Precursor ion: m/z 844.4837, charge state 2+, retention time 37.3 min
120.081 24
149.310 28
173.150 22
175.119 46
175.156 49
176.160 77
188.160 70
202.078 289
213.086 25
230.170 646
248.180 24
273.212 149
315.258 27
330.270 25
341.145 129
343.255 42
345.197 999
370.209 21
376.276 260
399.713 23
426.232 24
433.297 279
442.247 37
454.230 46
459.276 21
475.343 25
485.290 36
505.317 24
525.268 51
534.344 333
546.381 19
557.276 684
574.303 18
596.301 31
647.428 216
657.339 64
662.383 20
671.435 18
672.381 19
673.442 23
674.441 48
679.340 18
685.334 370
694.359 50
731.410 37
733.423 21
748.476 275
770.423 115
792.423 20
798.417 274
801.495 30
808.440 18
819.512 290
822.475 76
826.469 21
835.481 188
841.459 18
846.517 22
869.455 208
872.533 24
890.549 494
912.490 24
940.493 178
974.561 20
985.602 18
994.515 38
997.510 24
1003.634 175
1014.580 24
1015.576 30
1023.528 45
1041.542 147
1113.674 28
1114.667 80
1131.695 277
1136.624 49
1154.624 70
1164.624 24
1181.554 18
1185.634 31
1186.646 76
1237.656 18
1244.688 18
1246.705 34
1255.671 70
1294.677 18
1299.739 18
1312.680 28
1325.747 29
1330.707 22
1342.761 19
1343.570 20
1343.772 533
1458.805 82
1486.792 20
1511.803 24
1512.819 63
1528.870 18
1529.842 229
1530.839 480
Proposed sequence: (tmt)-DPDQIAATLTGK(tmt), 0.99
Modified residues: a TMT 6/10/11-plex tag on the N-terminus and a TMT 6/10/11-plex tag on K12; Formula: C68[13C]8H128N16[15N]2O24; Theoretical neutral mass: 1686.9558 Da; Cleavages seen: 11 of 11; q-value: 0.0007; Measured neutral mass: 1686.953 Da; Order taken from the database: none
Labelled peaks: 213.086 (PD internal), 230.170 (whole tag), 341.145 (PDQ internal), 345.197 (b1), 376.276 (y1), 433.297 (y2), 442.247 (b2), 454.230 (PDQI internal), 525.268 (PDQIA internal), 534.344 (y3), 557.276 (b3), 596.301 (PDQIAA internal), 647.428 (y4), 657.339 (a4), 685.334 (b4), 748.476 (y5), 770.423 (a5), 798.417 (b5), 801.495 (y6-H2O), 819.512 (y6), 835.481 (parent-H2O²⁺), 841.459 (a6), 869.455 (b6), 872.533 (y7-H2O), 890.549 (y7), 940.493 (b7), 1003.634 (y8), 1023.528 (b8-H2O), 1041.542 (b8), 1113.674 (y9-H2O), 1114.667 (y9-NH3), 1131.695 (y9), 1136.624 (b9-H2O), 1154.624 (b9), 1237.656 (b10-H2O), 1255.671 (b10), 1294.677 (b11-H2O), 1343.772 (y11)

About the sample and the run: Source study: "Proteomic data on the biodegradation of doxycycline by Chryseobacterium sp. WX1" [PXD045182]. The biological source of the sample is Chryseobacterium sp. P567. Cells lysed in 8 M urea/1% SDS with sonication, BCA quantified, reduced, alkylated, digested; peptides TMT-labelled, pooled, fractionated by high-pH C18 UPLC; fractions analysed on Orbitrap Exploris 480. Sample details: strain: WX1; material: cells; time: 24 h; medium: doxycycline degradation medium. The digest was prepared with trypsin. Fragmentation was carried out by HCD, with Orbitrap Exploris 480 as the instrument.